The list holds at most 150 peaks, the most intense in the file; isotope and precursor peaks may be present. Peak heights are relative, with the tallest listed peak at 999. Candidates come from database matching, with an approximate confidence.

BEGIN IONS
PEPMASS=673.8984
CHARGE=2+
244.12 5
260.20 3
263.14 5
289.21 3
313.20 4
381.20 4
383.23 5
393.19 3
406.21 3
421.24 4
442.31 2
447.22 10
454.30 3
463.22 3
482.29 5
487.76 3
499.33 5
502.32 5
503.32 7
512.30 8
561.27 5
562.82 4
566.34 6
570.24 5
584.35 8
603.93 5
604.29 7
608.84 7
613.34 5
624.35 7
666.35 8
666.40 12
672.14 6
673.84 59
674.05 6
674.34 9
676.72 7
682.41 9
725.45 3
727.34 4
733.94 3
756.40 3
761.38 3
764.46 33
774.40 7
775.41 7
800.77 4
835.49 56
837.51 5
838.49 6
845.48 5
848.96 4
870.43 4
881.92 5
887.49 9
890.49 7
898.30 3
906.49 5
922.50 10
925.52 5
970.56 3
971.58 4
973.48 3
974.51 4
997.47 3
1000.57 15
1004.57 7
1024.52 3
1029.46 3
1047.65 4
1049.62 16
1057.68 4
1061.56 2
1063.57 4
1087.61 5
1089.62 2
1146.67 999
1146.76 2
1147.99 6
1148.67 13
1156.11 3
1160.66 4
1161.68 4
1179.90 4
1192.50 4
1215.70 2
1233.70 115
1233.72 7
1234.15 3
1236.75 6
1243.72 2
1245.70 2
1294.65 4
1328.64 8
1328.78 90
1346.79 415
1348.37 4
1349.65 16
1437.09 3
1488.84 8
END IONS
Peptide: LSPK(hib)AVYELLK
P(correct): 0.90
Modified residues: hydroxyisobutyrylation on K4; Calculated monoisotopic mass: 1345.7857 Da; Precursor mass error: -2.6 ppm; Explained intensity: 75%; Backbone bonds with an ion: 9 of 10; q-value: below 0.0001; Protein: Podocalyxin (Podxl, Q9R0M4); Precursor neutral mass: 1345.782 Da
Assigned peaks:
mz,ion
260.20,y2
383.23,internal PK(hib)A
463.22,internal AVYE
502.32,y4
608.84,y10-NH3^2
682.41,b6
764.46,y6
774.40,internal PK(hib)AVYE
835.49,y7
845.48,b7
974.51,b8
1049.62,y8
1087.61,b9
1146.67,y9
1215.70,y10-H2O
1233.70,y10
1346.79,prec

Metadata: The sample comes from Mus musculus. Cleavage enzyme: trypsin. Instrument for these spectra: timsTOF Pro. Multiply charged fragments may be listed at their singly charged m/z, since the data were charge-deconvoluted.